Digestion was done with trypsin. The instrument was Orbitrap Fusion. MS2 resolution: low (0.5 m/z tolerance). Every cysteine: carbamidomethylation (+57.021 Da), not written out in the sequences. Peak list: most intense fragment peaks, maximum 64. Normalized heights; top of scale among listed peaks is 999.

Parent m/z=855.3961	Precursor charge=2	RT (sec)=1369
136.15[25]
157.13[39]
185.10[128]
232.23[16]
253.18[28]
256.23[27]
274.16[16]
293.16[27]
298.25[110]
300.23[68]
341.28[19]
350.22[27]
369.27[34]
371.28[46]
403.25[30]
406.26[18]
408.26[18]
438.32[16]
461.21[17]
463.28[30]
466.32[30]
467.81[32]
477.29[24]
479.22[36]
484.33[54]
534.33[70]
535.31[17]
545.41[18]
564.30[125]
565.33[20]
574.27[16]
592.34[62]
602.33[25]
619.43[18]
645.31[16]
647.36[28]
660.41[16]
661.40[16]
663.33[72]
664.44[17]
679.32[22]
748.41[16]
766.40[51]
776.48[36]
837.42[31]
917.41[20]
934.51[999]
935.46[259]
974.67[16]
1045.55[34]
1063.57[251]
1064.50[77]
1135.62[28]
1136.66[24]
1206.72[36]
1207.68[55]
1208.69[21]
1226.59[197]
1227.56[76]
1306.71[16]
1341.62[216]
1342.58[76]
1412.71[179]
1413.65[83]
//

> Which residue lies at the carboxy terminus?
Arginine, R.

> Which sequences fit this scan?
LAIADYEPASDSGNMR [almost certain, 99%]

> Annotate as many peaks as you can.
136.15 = imm Y, 185.10 = b2, 298.25 = b3, 369.27 = b4, 403.25 = y3-17, 466.32 = b5-18, 467.81 = y9(2+), 477.29 = y4, 484.33 = b5, 564.30 = y5, 565.33 = y5 isotope, 647.36 = b6, 679.32 = y6, 766.40 = y7, 776.48 = b7, 837.42 = y8, 934.51 = y9, 935.46 = y9 isotope, 1045.55 = y10-18, 1063.57 = y10, 1064.50 = y10 isotope, 1226.59 = y11, 1227.56 = y11 isotope, 1341.62 = y12, 1342.58 = y12 isotope, 1412.71 = y13, 1413.65 = y13 isotope

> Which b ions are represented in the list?
b2, b3, b4, b5, b6 and b7.